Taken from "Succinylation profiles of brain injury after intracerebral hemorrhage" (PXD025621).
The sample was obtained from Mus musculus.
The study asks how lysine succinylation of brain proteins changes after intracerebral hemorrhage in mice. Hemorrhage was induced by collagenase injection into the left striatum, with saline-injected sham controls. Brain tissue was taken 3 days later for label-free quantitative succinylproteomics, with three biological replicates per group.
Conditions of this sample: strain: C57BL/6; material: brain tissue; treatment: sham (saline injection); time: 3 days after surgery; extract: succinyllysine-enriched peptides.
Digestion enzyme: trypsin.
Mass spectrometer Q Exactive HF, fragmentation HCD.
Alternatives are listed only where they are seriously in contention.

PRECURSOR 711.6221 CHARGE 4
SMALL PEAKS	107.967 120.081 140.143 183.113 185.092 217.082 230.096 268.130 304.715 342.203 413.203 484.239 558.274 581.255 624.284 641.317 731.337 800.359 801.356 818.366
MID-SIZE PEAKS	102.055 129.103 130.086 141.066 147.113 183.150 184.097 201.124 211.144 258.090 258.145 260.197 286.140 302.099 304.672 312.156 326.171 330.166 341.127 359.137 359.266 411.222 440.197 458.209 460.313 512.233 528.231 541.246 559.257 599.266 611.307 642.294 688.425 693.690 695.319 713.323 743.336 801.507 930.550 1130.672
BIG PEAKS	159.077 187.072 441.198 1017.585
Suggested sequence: GEVPC[+57.0215]TVTTASPLDDAVLSELK[+100.0160]TVLK (highly likely)
Monoisotopic mass: 2842.4522 Da
Precursor mass error: +2.5 ppm
Bonds covered: 12 of 25
Source protein: ATP synthase peripheral stalk subunit OSCP, mitochondrial (Atp5po, Q9DB20)
Precursor neutral mass: 2842.459 Da
Residues the ladder does not order: G1-E2, P4-V7, T8-V17
Ions assigned: 102.055 immonium E; 129.103 y1-H2O+; 130.086 y1-NH3+; 147.113 y1+; 159.077 a2+; 183.113 int TV-H2O; 183.150 int PL-CO; 185.092 int SP; 187.072 b2+; 201.124 int TV; 211.144 int PL; 217.082 int SE; 230.096 int PC[+57.0215]-CO; 258.090 int PC[+57.0215]; 258.145 a3+; 260.197 y2+; 268.130 b3-H2O+; 286.140 b3+; 302.099 int DDA; 312.156 int K[+100.0160]T-H2O; 326.171 int EVP; 330.166 int K[+100.0160]T; 341.127 int PC[+57.0215]T-H2O; 342.203 int LK[+100.0160]; 359.137 int PC[+57.0215]T; 359.266 y3+; 413.203 int SPLD; 441.198 int PLDD; 458.209 int VPC[+57.0215]T; 460.313 y4+; 512.233 int PLDDA; 558.274 int SELK[+100.0160]; 559.257 int PC[+57.0215]TVT; 611.307 int PLDDAV; 688.425 y5+; 743.336 b7+; 801.507 y6+; 930.550 y7+; 1017.585 y8+; 1130.672 y9+